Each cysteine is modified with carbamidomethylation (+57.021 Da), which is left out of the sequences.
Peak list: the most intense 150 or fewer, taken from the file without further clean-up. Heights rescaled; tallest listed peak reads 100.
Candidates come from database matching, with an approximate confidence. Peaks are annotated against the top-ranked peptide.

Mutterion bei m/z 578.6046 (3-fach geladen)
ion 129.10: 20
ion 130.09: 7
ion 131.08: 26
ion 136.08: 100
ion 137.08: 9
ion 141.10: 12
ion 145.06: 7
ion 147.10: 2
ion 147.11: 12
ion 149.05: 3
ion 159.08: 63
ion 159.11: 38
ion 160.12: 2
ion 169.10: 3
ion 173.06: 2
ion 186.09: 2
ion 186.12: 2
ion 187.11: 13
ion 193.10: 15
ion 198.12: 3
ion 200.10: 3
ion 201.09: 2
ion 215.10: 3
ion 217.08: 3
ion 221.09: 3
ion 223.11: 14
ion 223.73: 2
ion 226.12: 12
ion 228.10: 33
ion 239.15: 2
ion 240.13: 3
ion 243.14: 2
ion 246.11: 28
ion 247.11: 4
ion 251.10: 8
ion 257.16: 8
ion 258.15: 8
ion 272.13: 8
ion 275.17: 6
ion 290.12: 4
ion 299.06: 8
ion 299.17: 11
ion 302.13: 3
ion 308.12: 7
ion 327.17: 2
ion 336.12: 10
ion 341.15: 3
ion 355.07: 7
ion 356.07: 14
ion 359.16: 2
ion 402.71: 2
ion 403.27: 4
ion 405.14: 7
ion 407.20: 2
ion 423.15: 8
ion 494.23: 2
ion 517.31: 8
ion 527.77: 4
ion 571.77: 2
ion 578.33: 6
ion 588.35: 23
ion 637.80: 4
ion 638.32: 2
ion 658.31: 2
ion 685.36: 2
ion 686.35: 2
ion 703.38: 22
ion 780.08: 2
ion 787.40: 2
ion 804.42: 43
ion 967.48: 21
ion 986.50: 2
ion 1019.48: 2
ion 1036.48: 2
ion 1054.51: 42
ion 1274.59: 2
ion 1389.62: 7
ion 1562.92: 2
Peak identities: y1-H2O 129.10; y1-NH3 130.09; a2 131.08; Imm-Y 136.08; Imm-Y iso1 137.08; internal GS 145.06; y1 147.11; b2 159.08; internal SV-CO 159.11; internal SV-CO iso1 160.12; internal SV-H2O 169.10; internal DG 173.06; internal AN 186.09; internal SV 187.11; internal GY-CO 193.10; internal VD 215.10; internal TD 217.08; internal GY 221.09; internal YS-CO 223.11; b3-H2O 228.10; internal NK 243.14; b3 246.11; b3 iso1 247.11; internal YS 251.10; y2-H2O 257.16; y2-NH3 258.15; internal VDG 272.13; y2 275.17; internal GYS-H2O 290.12; internal SVD 302.13; internal GYS 308.12; b4-H2O 327.17; internal DGY 336.12; internal GSVD 359.16; y7++ 402.71; y3 403.27; internal DGYS 423.15; y4 517.31; y9++ 527.77; y5 588.35; y11++ 637.80; y6-H2O 685.36; y6-NH3 686.35; y6 703.38; y7-NH3 787.40; y7 804.42; y8 967.48; y9 1054.51; y11 1274.59; y12 1389.62
Match: TGSVDGYSYTDANKQK
ID confidence: 99%
Modified residues: none
Mass error: +0.9 ppm
Matched intensity: 85%
Protein: Cytochrome c (BJF96_g4246, A0A2J8FGF0)
Taxon: Verticillium dahliae
Measured neutral mass: 1732.792 Da
Residues whose order the peaks leave open: T1-G2, G6-Y7

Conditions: Sampled organism(s): Verticillium dahliae JR2. Conditions of this sample: strain: JR2; material: mycelium; medium: potato dextrose medium; time: 5 days growth; extract: GFP-Trap pull-down eluate. The peptides come from proteins digested with trypsin. Instrument for these spectra: Q Exactive HF. Where isotope peaks gave a fragment's charge, it was converted to its singly charged m/z.